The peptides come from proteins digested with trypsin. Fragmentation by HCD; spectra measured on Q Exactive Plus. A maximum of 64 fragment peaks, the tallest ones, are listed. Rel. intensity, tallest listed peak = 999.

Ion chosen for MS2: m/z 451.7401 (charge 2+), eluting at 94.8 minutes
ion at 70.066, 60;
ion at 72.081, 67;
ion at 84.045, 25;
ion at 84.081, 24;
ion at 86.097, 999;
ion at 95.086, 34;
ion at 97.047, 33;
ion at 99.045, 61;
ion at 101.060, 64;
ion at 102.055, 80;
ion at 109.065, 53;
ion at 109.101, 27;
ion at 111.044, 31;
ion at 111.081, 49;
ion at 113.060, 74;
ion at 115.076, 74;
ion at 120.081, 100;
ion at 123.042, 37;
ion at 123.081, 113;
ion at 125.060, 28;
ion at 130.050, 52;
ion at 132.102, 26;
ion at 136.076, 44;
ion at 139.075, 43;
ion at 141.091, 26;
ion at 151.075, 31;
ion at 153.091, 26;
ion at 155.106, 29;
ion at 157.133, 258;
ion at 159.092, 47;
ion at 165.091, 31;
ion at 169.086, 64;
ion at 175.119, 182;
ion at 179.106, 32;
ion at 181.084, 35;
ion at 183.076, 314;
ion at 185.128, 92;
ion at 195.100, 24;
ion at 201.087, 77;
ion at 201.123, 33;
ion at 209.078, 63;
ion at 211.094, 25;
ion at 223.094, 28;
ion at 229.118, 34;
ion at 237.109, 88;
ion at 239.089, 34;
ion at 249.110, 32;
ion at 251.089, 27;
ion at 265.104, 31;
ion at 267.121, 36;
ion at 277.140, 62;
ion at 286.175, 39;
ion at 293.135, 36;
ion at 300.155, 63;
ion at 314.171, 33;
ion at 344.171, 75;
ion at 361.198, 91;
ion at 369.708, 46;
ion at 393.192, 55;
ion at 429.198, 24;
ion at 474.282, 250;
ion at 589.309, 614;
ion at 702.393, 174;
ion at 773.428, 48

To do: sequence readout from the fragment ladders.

Precursor m/z 451.7401 at 2+ works out to 901.466 Da neutral mass.

For the y series, read from the C-terminus and start from water plus a proton (19.018):
y1 175.119: +156.101 = R
y2 361.198: +186.079 = W
y3 474.282: +113.084 = L/I
y4 589.309: +115.027 = D
y5 702.393: +113.084 = L/I
y6 773.428: +71.035 = A
Final y -> MH+: 129.04 = a mass that would fit E

For the b series, read from the N-terminus and start from a proton (1.007):
b1 130.050: +129.043 = a mass that would fit E
b2 201.087: +71.037 = A
b3 314.171: +113.084 = L/I
b4 429.198: +115.027 = D
Gap between the last b ion and the whole peptide (MH+, less water): 455.26 = unidentified residues

The steps fix [129.043 Da]ALDLWR, where a mass stands for residues that they leave open. Read L as L or I.

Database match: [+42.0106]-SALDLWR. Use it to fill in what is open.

129.043 Da is [+42.0106]-S, whose residues add up to 129.043.
Whole peptide: calculated 901.466 Da, measured 901.466.

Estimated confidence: 99%
Assigned peaks: 86.10: imm(L/I) | 102.06: a1 | 130.05: b1 | 157.13: internal AL-CO | 159.09: imm(W) | 175.12: y1 | 183.08: b2-H2O | 185.13: internal AL | 201.09: b2 | 201.12: internal LD-CO | 229.12: internal LD | 286.18: a3 | 300.16: internal ALD | 314.17: b3 | 344.17: y2-NH3 | 361.20: y2 | 429.20: b4 | 474.28: y3 | 589.31: y4 | 702.39: y5 | 773.43: y6